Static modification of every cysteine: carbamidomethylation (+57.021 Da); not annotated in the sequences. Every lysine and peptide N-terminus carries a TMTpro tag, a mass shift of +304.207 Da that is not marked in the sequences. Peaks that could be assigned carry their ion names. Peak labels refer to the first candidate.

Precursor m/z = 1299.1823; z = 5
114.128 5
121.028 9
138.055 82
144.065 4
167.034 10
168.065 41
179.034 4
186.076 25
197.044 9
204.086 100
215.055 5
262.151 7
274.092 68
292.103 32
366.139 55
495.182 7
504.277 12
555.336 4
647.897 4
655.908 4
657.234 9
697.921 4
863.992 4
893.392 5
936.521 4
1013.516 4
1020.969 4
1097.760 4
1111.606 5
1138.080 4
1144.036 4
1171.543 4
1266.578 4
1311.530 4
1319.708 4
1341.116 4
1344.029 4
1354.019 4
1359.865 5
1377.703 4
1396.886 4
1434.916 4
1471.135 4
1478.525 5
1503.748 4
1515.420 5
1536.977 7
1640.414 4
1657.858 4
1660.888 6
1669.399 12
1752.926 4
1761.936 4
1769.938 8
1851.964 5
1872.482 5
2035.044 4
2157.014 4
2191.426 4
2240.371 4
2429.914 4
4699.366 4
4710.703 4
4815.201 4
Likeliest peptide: no reliable match
Measured neutral mass: 6490.875 Da

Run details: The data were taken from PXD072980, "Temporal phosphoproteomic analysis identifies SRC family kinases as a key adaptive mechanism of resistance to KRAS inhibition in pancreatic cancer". The sample under study is from Homo sapiens. Conditions of this sample: strain: Panc 04.03; material: pancreatic cancer cells. The protease here was trypsin. Fragmentation by HCD; spectra measured on Orbitrap Exploris 480.